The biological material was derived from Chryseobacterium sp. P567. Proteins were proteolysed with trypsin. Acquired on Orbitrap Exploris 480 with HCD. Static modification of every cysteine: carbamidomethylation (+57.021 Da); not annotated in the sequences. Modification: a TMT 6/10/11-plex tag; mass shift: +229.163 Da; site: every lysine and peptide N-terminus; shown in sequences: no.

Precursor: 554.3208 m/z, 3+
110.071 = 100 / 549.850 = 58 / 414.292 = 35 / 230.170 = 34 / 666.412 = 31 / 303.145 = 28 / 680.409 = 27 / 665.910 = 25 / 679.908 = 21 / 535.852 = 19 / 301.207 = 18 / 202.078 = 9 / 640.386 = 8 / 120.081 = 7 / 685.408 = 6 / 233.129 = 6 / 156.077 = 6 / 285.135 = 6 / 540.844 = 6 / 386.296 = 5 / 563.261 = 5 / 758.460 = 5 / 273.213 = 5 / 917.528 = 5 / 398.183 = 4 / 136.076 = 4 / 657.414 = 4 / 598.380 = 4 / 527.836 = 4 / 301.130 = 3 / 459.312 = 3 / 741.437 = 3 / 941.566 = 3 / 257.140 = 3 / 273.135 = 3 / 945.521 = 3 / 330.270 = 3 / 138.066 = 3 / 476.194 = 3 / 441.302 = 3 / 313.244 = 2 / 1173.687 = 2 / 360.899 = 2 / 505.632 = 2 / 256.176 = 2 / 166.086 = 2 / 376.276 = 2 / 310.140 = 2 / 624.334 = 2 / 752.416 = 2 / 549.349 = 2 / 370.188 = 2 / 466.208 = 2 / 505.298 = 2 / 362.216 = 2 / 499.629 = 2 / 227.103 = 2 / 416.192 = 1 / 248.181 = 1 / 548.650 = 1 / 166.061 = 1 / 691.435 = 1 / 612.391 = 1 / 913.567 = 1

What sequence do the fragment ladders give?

Precursor m/z 554.3208, charge 3+, neutral mass 1659.941 Da.

y series, read from the C-terminus, beginning at water plus a proton (19.018):
y1 166.086: +147.068 = F
y2 303.145: +137.059 = H
y3 466.208: +163.063 = Y
y4 563.261: +97.053 = P
MH+ minus the last y ion: 1097.69 = a gap, not read here

b series, N-terminal end first, starting from the mass of a proton (1.007):
b1 301.207: +300.200 = A with the terminal +229.16
b2 414.292: +113.085 = L/I
b4 640.386: +226.094 = a gap that may be E + P (this step gives no order)
b5 741.437: +101.051 = T

The complement of y 563.261 lies 357.26 from b 741.437: K(+229.16)

Together the steps give AL[226.094]TKPYHF, with each open stretch written as its mass. L stands for leucine or isoleucine, which have the same mass.

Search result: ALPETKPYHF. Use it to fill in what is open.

226.094: PE, 226.095 by calculation
Peptide mass: 1659.939 Da (calculated).

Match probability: 99%
Ions assigned:
H immonium 110.071
F immonium 120.081
Y immonium 136.076
y1+ 166.086
internal PE 227.103
intact tag 230.170
internal YH-CO 273.135
a1+ 273.213
y2-H2O+ 285.135
internal YH 301.130
b1+ 301.207
y2+ 303.145
a2+ 386.296
internal PYH 398.183
b2+ 414.292
internal TK-H2O 441.302
internal TK 459.312
y3+ 466.208
b6-H2O++ 540.844
p-NH3+++ 548.650
b6++ 549.850
y4+ 563.261
b7++ 598.380
a4+ 612.391
y8++ 624.334
b4+ 640.386
b8++ 679.908
b8++ M+1 680.409
internal PETK 685.408
b5+ 741.437
internal PETKPY 945.521